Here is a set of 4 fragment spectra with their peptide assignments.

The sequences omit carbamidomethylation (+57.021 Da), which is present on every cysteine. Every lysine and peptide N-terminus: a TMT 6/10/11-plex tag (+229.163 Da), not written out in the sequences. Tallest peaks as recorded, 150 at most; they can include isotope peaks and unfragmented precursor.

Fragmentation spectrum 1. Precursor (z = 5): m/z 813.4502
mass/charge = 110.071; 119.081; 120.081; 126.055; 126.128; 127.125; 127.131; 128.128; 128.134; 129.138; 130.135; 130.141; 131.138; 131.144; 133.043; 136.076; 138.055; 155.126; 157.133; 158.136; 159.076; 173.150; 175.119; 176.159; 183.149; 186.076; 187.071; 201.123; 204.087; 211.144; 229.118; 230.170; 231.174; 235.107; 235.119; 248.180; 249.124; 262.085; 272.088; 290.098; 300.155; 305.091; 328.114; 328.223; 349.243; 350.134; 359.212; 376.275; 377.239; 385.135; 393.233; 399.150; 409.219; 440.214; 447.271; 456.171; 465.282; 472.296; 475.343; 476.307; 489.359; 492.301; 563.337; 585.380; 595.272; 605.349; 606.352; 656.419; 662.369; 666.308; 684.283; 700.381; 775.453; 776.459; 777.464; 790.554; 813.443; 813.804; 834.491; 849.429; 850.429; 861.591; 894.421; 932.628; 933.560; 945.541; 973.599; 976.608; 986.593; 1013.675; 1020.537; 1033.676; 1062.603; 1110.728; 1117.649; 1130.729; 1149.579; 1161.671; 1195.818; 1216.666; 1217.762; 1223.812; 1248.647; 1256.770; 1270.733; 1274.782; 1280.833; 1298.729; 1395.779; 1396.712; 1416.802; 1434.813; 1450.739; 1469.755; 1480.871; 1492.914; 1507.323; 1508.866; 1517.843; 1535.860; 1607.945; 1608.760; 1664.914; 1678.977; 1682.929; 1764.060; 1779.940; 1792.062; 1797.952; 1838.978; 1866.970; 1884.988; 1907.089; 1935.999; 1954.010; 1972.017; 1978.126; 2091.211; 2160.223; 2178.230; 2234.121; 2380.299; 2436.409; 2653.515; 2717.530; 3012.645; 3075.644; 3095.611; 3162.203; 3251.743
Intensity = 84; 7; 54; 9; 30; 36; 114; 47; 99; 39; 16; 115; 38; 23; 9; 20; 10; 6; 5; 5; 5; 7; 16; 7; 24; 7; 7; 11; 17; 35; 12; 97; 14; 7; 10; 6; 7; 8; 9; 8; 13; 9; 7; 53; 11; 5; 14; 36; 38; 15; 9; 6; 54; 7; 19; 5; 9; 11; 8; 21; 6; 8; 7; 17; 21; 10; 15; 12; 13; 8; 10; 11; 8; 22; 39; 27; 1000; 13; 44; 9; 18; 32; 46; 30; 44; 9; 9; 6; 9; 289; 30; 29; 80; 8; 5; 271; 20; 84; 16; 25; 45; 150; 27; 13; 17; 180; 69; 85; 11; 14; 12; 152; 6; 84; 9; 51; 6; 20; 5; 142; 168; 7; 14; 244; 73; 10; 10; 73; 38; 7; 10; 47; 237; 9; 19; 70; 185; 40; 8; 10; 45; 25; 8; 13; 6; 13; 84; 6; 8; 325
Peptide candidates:
- ELLAKPIGPDDAIDALSSDFTCGSPTAAGKK as its M+1 isotope (very strong)
Mods: only the fixed ones
Monoisotopic mass: 4061.2166 Da
Matched intensity: 57%
Observed mass: 4062.215 Da (M+1 peak)
Residues the ladder does not order: P9-D10, G29-K30
Fragment annotation: 376.275 y1; 790.554 y3; 861.591 y4; 932.628 y5; 1033.676 y6; 1130.729 y7; 1217.762 y8; 1274.782 y9; 1434.813 y10; 1535.860 y11; 1682.929 y12; 1797.952 y13; 1884.988 y14; 1972.017 y15; 359.212 b1; 472.296 b2; 585.380 b3; 656.419 b4; 1013.675 b5; 1110.728 b6; 1223.812 b7; 1280.833 b8; 1492.914 b10; 1607.945 b11; 1678.977 b12; 1792.062 b13; 1907.089 b14; 1978.126 b15; 2091.211 b16; 2178.230 b17; 2380.299 b19; 1256.770 y9-H2O; 1416.802 y10-H2O; 1517.843 y11-H2O; 1664.914 y12-H2O; 1779.940 y13-H2O; 1866.970 y14-H2O; 1954.010 y15-H2O; 945.541 b14-NH3(2+); 2160.223 b17-H2O; 1195.818 a7; 1764.060 a13; 159.076 DA-CO internal; 183.149 PI-CO internal; 187.071 DA internal; 201.123 LS internal; 211.144 PI internal; 229.118 ID internal; 249.124 FT internal; 262.085 TC internal; 272.088 SSD-H2O internal; 290.098 SSD internal; 300.155 DAI internal; 305.091 CGS internal; 328.114 PDD internal; 350.134 SDF internal; 385.135 GPDD internal; 399.150 PDDA internal; 595.272 PIGPDD internal; 120.081 imm(F); 133.043 imm(C(cam)); 230.170 tag ion; 126.128 tag reporter; 127.125 tag reporter; 127.131 tag reporter; 128.128 tag reporter; 128.134 tag reporter; 129.138 tag reporter; 130.135 tag reporter; 130.141 tag reporter; 131.138 tag reporter; 131.144 tag reporter; 231.174 tag ion M+1

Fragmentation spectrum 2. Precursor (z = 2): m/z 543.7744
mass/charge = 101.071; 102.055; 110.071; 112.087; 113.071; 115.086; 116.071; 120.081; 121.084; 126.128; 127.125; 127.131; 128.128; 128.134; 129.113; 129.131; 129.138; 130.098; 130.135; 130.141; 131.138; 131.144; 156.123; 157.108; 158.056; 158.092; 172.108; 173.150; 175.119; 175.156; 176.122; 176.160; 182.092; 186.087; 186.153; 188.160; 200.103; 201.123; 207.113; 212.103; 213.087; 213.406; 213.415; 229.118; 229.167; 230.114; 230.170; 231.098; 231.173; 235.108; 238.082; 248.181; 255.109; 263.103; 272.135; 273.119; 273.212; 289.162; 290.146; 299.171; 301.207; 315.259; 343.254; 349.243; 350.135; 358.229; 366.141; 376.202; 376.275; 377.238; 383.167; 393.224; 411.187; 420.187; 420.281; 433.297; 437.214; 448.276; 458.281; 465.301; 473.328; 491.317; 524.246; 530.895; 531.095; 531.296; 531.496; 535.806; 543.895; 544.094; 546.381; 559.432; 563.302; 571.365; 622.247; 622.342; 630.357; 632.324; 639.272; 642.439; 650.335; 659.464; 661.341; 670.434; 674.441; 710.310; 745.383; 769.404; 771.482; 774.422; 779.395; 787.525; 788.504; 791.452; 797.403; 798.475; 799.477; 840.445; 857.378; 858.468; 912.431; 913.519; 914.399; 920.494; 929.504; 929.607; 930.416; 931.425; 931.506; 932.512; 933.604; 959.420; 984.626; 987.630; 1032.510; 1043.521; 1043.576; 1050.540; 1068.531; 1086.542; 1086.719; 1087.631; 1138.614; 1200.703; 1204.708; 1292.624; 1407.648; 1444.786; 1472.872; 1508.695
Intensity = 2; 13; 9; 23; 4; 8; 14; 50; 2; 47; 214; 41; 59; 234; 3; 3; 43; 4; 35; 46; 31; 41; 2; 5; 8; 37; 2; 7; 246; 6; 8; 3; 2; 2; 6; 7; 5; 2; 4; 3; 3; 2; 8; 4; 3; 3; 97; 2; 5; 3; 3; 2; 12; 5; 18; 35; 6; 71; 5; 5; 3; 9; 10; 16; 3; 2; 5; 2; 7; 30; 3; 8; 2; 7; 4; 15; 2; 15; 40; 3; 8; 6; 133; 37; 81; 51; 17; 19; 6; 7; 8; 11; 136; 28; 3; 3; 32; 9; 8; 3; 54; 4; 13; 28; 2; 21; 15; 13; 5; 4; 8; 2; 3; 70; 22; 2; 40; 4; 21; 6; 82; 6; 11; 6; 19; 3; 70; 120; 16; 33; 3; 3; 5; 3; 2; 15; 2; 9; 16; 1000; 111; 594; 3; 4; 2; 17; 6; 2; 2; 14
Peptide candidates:
- FADSFDR (very strong)
Mods: only the fixed ones
Monoisotopic mass: 1085.5345 Da
Matched intensity: 59%
Observed mass: 1085.534 Da
Peptide ends: one end was not made by the enzyme
Residues the ladder does not order: none
Fragment annotation: 175.119 y1; 290.146 y2; 437.214 y3; 524.246 y4; 639.272 y5; 710.310 y6; 377.238 b1; 448.276 b2; 563.302 b3; 650.335 b4; 797.403 b5; 912.431 b6; 157.108 y1-H2O; 158.092 y1-NH3; 272.135 y2-H2O; 273.119 y2-NH3; 420.187 y3-NH3; 622.247 y5-NH3; 632.324 b4-H2O; 779.395 b5-H2O; 349.243 a1; 420.281 a2; 622.342 a4; 769.404 a5; 1086.542 parent; 350.135 DSF internal; 112.087 imm(R-NH3); 120.081 imm(F); 129.113 imm(R); 230.170 tag ion; 126.128 tag reporter; 127.125 tag reporter; 127.131 tag reporter; 128.128 tag reporter; 128.134 tag reporter; 129.131 tag reporter; 129.138 tag reporter; 130.135 tag reporter; 130.141 tag reporter; 131.138 tag reporter; 131.144 tag reporter; 121.084 imm(F) M+1; 176.122 y1 M+1; 231.173 tag ion M+1

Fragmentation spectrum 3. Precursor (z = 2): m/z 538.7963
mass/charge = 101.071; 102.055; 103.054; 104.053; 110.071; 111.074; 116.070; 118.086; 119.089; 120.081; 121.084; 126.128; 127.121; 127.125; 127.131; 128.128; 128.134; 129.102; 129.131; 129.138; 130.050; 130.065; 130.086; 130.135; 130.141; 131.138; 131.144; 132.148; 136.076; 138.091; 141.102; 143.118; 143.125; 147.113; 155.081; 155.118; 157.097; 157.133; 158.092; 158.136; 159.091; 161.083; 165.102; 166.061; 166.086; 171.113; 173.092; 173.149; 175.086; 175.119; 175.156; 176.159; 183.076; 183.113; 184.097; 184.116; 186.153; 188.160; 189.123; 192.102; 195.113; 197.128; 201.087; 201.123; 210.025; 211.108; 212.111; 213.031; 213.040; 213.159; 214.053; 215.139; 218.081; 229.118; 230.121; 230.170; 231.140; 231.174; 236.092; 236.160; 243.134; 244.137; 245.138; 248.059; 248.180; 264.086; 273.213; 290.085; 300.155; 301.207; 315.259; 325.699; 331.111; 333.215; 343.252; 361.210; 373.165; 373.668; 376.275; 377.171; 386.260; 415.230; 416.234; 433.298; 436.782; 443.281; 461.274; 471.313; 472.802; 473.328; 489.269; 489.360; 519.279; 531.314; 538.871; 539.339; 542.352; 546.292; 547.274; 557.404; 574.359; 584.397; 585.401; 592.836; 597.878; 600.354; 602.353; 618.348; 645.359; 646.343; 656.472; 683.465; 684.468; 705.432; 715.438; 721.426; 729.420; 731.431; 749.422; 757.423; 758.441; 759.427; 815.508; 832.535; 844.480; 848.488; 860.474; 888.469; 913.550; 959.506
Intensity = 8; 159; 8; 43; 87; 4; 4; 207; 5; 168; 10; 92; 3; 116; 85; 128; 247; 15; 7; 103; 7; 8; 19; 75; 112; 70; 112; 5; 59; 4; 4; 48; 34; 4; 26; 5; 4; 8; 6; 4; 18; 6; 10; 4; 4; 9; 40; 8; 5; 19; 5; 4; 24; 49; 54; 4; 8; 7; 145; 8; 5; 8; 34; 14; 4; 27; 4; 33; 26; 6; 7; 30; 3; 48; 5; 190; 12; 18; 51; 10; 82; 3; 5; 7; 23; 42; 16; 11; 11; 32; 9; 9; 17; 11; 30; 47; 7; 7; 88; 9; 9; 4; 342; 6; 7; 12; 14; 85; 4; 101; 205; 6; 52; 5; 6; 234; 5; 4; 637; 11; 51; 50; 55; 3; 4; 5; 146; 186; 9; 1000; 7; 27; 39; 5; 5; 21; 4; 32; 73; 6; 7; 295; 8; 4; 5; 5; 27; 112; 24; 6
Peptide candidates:
- ADMVIEAV (very strong)
Mods: only the fixed ones
Monoisotopic mass: 1075.5786 Da
Matched intensity: 65%
Observed mass: 1075.578 Da
Peptide ends: one end was not made by the enzyme
Residues the ladder does not order: none
Fragment annotation: 118.086 y1; 189.123 y2; 301.207 b1; 416.234 b2; 547.274 b3; 646.343 b4; 759.427 b5; 888.469 b6; 959.506 b7; 171.113 y2-H2O; 300.155 y3-H2O; 273.213 a1; 519.279 a3; 618.348 a4; 731.431 a5; 860.474 a6; 173.092 EA-CO internal; 183.076 EA-H2O internal; 201.087 EA internal; 213.159 VI internal; 215.139 IE-CO internal; 243.134 IE internal; 102.055 imm(E); 104.053 imm(M); 230.170 tag ion; 126.128 tag reporter; 127.121 tag reporter; 127.125 tag reporter; 127.131 tag reporter; 128.128 tag reporter; 128.134 tag reporter; 129.131 tag reporter; 129.138 tag reporter; 130.135 tag reporter; 130.141 tag reporter; 131.138 tag reporter; 131.144 tag reporter; 119.089 y1 M+1; 132.148 tag reporter M+1; 231.174 tag ion M+1; 244.137 IE internal M+1

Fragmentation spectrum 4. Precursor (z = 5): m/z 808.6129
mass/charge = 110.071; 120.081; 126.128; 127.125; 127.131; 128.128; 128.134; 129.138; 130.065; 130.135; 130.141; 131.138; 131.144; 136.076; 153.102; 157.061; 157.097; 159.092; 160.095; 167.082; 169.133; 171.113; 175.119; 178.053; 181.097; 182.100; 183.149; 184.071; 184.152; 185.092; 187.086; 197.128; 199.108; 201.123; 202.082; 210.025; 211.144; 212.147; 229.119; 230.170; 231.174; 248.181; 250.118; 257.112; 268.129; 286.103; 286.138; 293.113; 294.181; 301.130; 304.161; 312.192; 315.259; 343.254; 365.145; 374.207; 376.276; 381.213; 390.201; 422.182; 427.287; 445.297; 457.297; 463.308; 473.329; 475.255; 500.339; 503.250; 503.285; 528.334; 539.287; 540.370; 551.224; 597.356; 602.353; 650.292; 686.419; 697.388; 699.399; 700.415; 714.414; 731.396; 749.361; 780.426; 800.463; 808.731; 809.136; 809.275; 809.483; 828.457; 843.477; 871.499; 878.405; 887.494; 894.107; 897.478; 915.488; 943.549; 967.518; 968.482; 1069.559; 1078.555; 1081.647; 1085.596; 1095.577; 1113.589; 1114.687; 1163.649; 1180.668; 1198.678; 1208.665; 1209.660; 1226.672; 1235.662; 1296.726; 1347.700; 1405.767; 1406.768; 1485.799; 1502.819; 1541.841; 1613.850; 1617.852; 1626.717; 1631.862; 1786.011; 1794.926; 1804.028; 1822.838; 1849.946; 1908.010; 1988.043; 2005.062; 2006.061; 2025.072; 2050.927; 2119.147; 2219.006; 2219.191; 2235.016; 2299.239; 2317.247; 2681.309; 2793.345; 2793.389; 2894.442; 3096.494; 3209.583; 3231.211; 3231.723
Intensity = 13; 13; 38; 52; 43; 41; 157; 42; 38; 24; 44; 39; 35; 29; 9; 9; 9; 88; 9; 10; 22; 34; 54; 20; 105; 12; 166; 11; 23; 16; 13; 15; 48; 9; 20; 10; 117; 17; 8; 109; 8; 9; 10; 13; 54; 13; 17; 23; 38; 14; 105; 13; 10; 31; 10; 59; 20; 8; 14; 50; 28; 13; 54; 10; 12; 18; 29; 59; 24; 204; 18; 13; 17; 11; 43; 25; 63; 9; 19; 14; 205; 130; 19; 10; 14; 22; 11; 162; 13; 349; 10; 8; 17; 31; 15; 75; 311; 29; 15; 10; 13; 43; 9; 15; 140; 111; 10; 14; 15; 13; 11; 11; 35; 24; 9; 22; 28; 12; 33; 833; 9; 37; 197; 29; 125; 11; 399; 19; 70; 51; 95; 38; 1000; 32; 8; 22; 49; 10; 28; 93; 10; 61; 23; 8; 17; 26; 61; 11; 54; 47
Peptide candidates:
- CIVEVISDTLSKPSPMPVSQECFETLRGDER as its M+1 isotope (strong)
Mods: only the fixed ones
Monoisotopic mass: 4037.0314 Da
Matched intensity: 16%
Observed mass: 4038.028 Da (M+1 peak)
Residues the ladder does not order: V5-I6, S7-K12, P13-S14, P15-M16, P17-V18, S19-D29
Fragment annotation: 175.119 y1; 304.161 y2; 1626.717 y13; 1822.838 y15; 2050.927 y17; 2235.016 y19; 390.201 b1; 503.285 b2; 602.353 b3; 731.396 b4; 943.549 b6; 1804.028 b12; 1786.011 b12-H2O; 120.081 imm(F); 230.170 tag ion; 126.128 tag reporter; 127.125 tag reporter; 127.131 tag reporter; 128.128 tag reporter; 128.134 tag reporter; 129.138 tag reporter; 130.135 tag reporter; 130.141 tag reporter; 131.138 tag reporter; 131.144 tag reporter; 231.174 tag ion M+1

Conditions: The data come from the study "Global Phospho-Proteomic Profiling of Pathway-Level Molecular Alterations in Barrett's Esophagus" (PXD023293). Sample species: Homo sapiens. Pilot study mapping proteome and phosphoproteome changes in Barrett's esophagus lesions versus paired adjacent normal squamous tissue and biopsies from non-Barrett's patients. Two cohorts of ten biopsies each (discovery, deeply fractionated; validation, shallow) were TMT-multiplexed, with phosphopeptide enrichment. Digestion was done with trypsin. The spectra were recorded on Q Exactive HF-X. Where isotope peaks gave a fragment's charge, it was converted to its singly charged m/z.